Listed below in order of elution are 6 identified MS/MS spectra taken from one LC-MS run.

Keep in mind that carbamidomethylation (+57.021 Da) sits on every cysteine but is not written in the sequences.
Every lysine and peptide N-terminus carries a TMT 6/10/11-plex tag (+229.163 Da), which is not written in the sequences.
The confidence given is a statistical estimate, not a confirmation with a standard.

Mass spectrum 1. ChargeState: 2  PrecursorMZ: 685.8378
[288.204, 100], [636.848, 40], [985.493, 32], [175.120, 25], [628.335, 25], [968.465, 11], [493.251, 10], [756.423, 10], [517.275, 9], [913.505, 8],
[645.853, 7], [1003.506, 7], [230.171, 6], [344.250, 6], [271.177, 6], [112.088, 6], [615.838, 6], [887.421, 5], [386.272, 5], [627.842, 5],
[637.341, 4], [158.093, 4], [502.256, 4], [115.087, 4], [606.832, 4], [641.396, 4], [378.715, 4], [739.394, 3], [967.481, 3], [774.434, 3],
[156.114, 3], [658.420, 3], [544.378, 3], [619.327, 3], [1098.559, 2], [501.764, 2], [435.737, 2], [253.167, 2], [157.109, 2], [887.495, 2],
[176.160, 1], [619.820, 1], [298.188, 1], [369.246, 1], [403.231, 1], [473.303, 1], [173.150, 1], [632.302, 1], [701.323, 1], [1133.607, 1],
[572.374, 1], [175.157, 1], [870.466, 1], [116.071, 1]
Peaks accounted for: y1 +R = 175.12, y2 +I = 288.20, y3 +D = 403.23, y4 +N = 517.28, y5 +D = 632.30, b1 +R = 386.27, b2 +S = 473.30, b3 +V = 572.37, y1-18 = 157.11, y1-17 = 158.09, y2-17 = 271.18, y6-98 = 701.32, y8-98 = 887.42, b4-98 = 641.40, b5-98 = 756.42, b5-98(2+) = 378.72, b6-98 = 870.47, b6-98(2+) = 435.74, b7-98 = 985.49, b7-98(2+) = 493.25, a3 = 544.38, prec-98(2+) = 636.85, imm. R-17 = 112.09, whole tag = 230.17
Candidate peptides: {"RSVS(ph)DNDIR": "99%"}
Intensity explained: 69%
Cleavages seen: 8 of 8

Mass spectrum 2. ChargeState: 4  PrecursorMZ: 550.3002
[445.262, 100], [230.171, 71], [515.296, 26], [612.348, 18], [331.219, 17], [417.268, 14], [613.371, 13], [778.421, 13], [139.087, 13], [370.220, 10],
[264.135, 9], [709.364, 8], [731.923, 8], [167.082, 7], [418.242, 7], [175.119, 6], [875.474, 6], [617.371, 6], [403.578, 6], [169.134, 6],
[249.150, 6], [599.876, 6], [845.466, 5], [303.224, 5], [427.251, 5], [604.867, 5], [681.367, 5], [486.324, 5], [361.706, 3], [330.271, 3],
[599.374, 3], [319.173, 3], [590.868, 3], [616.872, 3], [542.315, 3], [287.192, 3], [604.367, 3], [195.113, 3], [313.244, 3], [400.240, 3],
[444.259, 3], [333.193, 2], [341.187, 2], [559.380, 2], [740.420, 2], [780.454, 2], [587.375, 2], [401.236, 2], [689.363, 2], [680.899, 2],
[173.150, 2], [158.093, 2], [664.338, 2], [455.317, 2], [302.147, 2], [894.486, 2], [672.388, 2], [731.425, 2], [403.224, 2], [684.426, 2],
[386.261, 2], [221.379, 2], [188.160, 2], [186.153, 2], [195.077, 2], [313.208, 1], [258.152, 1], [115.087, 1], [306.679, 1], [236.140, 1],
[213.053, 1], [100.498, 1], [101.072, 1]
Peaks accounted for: y1 +R = 175.12, y3 +SG = 319.17, y4 +V = 418.24, y5 +P = 515.30, y5(2+) = 258.15, y6 +P = 612.35, y6(2+) = 306.68, b1 +T = 331.22, b2 +N = 445.26, b3 +P = 542.32, b5 +PT = 740.42, b7(2+) +QK = 613.37, y1-17 = 158.09, y3-17 = 302.15, y7-98 = 681.37, y7-98(2+) = 341.19, y8-98 = 778.42, y9-98 = 875.47, y10-98(2+) = 616.87, y11-98(2+) = 680.90, y12-98(2+) = 731.43, b2-18 = 427.25, b7-18(2+) = 604.37, a1 = 303.22, a2 = 417.27, int(PP) = 195.11, int(KP) = 455.32, int(QK) = 486.32, int(TQK) = 587.38, int(PTQK) = 684.43, imm. Q = 101.07, whole tag = 230.17
Candidate peptides: {"TNPPTQKPPS(ph)PPVSGR": "99%"}
Intensity explained: 70%
Cleavages seen: 10 of 15

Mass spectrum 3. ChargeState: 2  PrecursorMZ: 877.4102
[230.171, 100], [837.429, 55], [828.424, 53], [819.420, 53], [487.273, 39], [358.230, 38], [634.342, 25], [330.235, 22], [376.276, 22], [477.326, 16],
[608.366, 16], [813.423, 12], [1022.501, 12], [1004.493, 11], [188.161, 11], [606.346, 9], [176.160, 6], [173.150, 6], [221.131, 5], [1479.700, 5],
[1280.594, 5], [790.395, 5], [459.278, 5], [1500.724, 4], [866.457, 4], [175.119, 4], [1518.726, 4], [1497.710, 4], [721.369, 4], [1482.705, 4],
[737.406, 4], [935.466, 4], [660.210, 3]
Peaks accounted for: y1 +K = 376.28, y2 +T = 477.33, y3 +M = 608.37, y4 +E = 737.41, y5 +E = 866.46, b1 +Q = 358.23, b2 +E = 487.27, b3 +F = 634.34, b4 +S = 721.37, y6-98 = 935.47, y7-98 = 1022.50, b5-98 = 790.40, a1 = 330.24, a2 = 459.28, a3 = 606.35, prec-98(2+) = 828.42, whole tag = 230.17
Candidate peptides: {"QEFSS(ph)EEMTK": "98%"}
Intensity explained: 66%
Cleavages seen: 9 of 9

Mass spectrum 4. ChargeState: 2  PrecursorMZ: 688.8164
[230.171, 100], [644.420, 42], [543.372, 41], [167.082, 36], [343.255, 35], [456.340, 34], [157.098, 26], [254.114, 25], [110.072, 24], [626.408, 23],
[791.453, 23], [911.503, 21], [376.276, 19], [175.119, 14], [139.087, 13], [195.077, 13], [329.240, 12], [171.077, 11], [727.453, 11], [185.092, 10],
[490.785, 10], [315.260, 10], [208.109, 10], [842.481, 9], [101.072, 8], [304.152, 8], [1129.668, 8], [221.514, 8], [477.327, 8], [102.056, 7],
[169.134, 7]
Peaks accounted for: y3 +PST = 304.15, b1 +I = 343.26, b2 +L = 456.34, b3 +S = 543.37, b4 +T = 644.42, b5 +M(ox) = 791.45, y1-18 = 102.06, b4-18 = 626.41, b5-64 = 727.45, b6-64 = 842.48, a1 = 315.26, whole tag = 230.17
Candidate peptides: {"ILSTM(ox)DS(ph)PST": "90%", "ILSTM(ox)DSPST(ph)": "10%"}
The site of the modification is ambiguous.
Intensity explained: 55%
Cleavages seen: 6 of 9

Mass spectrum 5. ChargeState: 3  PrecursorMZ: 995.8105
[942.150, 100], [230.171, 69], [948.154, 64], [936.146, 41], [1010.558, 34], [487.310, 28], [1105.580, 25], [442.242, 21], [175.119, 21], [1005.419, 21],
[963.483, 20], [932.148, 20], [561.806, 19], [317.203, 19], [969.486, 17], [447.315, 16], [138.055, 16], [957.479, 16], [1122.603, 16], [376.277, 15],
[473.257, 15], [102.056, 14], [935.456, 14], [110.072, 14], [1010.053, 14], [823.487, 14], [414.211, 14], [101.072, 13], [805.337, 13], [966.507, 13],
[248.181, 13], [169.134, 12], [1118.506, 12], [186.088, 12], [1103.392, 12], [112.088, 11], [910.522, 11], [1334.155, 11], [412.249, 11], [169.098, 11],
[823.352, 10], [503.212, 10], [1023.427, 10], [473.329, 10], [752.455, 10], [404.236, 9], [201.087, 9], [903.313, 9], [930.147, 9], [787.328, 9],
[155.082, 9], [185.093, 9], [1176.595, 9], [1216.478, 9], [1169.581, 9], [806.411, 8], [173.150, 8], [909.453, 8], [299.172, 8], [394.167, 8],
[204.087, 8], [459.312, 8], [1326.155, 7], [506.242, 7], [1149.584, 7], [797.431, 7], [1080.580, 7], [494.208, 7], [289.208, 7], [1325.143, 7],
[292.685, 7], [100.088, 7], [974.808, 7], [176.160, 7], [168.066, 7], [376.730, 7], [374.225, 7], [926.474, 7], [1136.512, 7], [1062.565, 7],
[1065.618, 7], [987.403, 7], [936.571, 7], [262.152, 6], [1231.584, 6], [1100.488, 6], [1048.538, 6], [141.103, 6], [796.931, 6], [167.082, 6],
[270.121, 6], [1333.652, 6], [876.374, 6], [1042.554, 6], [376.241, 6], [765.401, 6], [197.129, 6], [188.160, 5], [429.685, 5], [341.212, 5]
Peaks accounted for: y1 +R = 175.12, y2 +S = 262.15, y4 +PM(ox) = 506.24, b1 +S = 317.20, b2 +S = 404.24, b6 = 903.31, b8 +AE = 1103.39, b9 +L = 1216.48, y4-64 = 442.24, y11-64 = 1122.60, y11-17 = 1169.58, b3-98 = 473.26, b6-98 = 805.34, b7-98 = 876.37, b8-98 = 1005.42, b9-98 = 1118.51, b10-98 = 1231.58, a1 = 289.21, a2 = 376.24, imm. Q = 101.07, imm. E = 102.06, imm. R-17 = 112.09, whole tag = 230.17
Candidate peptides: {"SSS(ph)CGDAELLGQATLPVGSPSRPM(ox)SR": "85%"}
Intensity explained: 26%
Cleavages seen: 8 of 25

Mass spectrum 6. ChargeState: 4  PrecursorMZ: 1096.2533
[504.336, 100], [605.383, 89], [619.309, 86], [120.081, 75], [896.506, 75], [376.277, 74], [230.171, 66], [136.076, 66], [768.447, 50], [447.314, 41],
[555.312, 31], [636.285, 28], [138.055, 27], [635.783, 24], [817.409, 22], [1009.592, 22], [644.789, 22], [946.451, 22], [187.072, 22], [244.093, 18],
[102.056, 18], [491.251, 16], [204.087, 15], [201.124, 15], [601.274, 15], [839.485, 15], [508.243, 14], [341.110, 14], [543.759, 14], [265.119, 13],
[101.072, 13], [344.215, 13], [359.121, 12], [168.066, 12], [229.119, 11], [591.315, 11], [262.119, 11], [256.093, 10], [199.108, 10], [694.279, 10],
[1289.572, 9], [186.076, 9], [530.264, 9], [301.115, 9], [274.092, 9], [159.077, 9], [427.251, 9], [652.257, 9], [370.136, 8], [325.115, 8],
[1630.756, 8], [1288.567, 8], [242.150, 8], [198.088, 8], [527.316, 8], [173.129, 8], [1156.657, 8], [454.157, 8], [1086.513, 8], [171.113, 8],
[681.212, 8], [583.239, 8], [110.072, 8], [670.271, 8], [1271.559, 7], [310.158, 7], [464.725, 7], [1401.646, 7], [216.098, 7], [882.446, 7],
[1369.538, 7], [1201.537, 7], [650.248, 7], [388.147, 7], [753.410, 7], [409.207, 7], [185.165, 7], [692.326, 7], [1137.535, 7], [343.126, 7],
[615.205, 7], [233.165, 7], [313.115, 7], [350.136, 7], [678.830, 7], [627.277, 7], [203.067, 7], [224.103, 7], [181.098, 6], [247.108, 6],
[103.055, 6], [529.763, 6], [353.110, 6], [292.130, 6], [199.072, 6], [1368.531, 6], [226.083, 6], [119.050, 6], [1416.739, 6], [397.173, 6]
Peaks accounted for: y1 +K = 376.28, y2 +A = 447.31, y3 +G = 504.34, y4 +T = 605.38, y5 +Y = 768.45, y6 +A = 839.49, y7 +G = 896.51, y8 +I = 1009.59, y9 +F = 1156.66, b1 +N = 344.22, b2 +M(ox) = 491.25, b3 +Q = 619.31, b5 +PT = 817.41, b6 +E = 946.45, b2-64 = 427.25, b3-64 = 555.31, b5-64 = 753.41, b8-98 = 1086.51, b9-98 = 1201.54, b10-98 = 1288.57, b10-18 = 1368.53, b11-98 = 1401.65, a3 = 591.32, int(TG) = 159.08, int(IG) = 171.11, int(SL-28) = 173.13, int(PT-18) = 181.10, int(AD) = 187.07, int(QS-18) = 198.09, int(PT) = 199.11, int(SL) = 201.12, int(DS) = 203.07, int(QS) = 216.10, int(VE) = 229.12, int(IGA) = 242.15, int(DQ) = 244.09, int(YT-18) = 247.11, int(FN) = 262.12, int(YT) = 265.12, int(GSF) = 292.13, int(GDQ) = 301.12, int(NED-18) = 341.11, int(EYG) = 350.14, int(NED) = 359.12, int(GDQS) = 388.15, int(PTES(ph)AD) = 681.21, imm. Q = 101.07, imm. E = 102.06, imm. F = 120.08, imm. Y = 136.08, whole tag = 230.17, b10-98+i = 1289.57, b10-18+i = 1369.54
Candidate peptides: {"NM(ox)QPTES(ph)ADSLVEYGEGDQSIFNEDGSFIGAYTGAK": "98%"}
Intensity explained: 73%
Cleavages seen: 14 of 35

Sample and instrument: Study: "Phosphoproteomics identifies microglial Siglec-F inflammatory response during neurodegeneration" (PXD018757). Source species: Mus musculus. Sample conditions: method: TMT labelled, phosphopeptide enrichment, LC-MS/MS. For digestion, trypsin was used. Tandem mass spectra were obtained by HCD.